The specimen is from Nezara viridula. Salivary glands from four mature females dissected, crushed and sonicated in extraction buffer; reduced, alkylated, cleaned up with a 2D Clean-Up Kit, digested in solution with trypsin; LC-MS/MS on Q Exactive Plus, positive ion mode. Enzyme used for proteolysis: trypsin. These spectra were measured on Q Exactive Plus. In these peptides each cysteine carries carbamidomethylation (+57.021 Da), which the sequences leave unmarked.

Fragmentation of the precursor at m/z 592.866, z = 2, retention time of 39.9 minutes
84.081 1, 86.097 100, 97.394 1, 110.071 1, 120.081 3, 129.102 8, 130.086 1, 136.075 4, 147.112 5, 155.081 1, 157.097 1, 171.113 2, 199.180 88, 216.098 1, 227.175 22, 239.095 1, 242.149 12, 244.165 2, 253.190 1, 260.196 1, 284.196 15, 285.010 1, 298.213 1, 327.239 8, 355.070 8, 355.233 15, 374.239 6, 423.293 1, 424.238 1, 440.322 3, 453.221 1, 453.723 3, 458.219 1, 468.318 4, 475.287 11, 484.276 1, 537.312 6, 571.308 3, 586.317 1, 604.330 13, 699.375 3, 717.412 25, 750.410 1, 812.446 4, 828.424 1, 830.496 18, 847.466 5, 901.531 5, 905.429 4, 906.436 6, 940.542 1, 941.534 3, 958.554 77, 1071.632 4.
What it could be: {"LIGAILETNLK": "high, 99%"}
PTMs: none; Calculated mass: 1183.7176 Da; Explained intensity: 87%; Bonds covered: 10 of 10; From protein: Succinyl-CoA:3-ketoacid-coenzyme A transferase (NEZAVI_LOCUS5317, A0A9P0EEG2); Taxon: Nezara viridula; Precursor neutral mass: 1183.717 Da
Identified fragments: Imm-K-NH3 84.081; Imm-L/I 86.097; y1-H2O 129.102; y1-NH3 130.086; y1 147.112; internal IG 171.113; a2 199.180; internal TN 216.098; b2 227.175; internal IGA 242.149; y2 260.196; b3 284.196; internal AIL 298.213; a4 327.239; b4 355.233; y3 374.239; a5 440.322; b5 468.318; y4 475.287; y5-H2O 586.317; y5 604.330; y6 717.412; y7 830.496; y8 901.531; y9-H2O 940.542; y9-NH3 941.534; y9 958.554; y10 1071.632